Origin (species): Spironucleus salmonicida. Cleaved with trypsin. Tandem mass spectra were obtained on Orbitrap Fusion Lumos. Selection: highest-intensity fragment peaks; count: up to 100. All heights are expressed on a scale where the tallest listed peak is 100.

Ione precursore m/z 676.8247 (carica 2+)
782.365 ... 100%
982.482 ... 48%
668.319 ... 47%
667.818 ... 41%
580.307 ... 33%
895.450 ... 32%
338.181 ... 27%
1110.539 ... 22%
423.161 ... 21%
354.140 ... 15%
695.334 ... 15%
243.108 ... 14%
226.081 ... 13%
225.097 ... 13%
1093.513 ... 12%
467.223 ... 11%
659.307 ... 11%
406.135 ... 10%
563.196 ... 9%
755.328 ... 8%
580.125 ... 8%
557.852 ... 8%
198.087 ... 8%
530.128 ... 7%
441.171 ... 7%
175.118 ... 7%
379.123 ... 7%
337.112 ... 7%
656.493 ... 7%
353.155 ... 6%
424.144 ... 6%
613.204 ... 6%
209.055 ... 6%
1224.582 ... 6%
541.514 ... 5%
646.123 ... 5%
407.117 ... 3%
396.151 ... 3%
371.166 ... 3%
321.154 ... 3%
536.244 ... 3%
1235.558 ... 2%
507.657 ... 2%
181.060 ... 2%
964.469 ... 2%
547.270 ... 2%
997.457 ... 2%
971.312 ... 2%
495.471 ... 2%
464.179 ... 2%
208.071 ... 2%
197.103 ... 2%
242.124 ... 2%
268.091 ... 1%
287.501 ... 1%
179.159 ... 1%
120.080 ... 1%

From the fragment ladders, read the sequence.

Precursor m/z 676.8247, charge 2+, neutral mass 1351.635 Da.

With water plus a proton (19.018) as the starting point, the y ladder from the C-terminus reads:
y1 175.118: +156.100 = R
y2 338.181: +163.063 = Y
y3 467.223: +129.042 = E
y4 580.307: +113.084 = L/I
y5 695.334: +115.027 = D
y6 782.365: +87.031 = S
y7 895.450: +113.085 = L/I
y8 982.482: +87.032 = S
y9 1110.539: +128.057 = Q
y10 1224.582: +114.043 = N
Subtract the last y ion from the whole peptide (MH+): 128.06 = Q

b series from the N-terminal end, starting value H+ (1.007):
b2 243.108: +242.101 = a gap, perhaps N + Q
b3 371.166: +128.058 = Q

With a calculated mass of 1351.637 Da, QNQSISDIEYR is the matched peptide. The ladders do not distinguish L from I.

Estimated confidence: very high
Labelled peaks: y1+ = 175.118, y2+ = 338.181, y3+ = 467.223, y4+ = 580.307, y5+ = 695.334, y6+ = 782.365, y7+ = 895.450, y8+ = 982.482, y9+ = 1110.539, y10+ = 1224.582, b2+ = 243.108, b3+ = 371.166, y2-NH3+ = 321.154, y8-H2O+ = 964.469, y9-NH3+ = 1093.513, b2-H2O+ = 225.097, b2-NH3+ = 226.081, b3-H2O+ = 353.155, b3-NH3+ = 354.140, b4-NH3+ = 441.171, b7-H2O+ = 755.328, b9-H2O+ = 997.457, parent-H2O++ = 667.818, parent-H2O++ iso1 = 668.319